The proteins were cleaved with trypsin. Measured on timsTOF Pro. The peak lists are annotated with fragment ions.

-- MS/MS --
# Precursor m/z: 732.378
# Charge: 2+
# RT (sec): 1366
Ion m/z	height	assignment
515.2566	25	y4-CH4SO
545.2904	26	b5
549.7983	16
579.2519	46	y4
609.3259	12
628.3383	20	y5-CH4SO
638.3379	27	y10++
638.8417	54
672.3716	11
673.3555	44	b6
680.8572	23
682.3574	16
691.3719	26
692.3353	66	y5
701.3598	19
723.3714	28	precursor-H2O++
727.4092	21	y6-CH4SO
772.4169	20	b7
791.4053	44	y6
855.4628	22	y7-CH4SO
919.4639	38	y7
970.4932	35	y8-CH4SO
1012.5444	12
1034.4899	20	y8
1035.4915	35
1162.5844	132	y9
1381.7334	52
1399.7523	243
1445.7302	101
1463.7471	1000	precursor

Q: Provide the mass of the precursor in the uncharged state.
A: Taking the proton mass 1.00728 off the m/z and then multiplying by 2 gives 1462.741 Da.

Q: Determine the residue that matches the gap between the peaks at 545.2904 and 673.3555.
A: Observed 128.0651, residue mass 128.0586, matched to glutamine (Q).

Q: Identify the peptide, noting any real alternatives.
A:
#1 TSIKDQVIEM[Oxidation]QR (prob. 99%)

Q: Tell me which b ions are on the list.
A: b5, b6 and b7.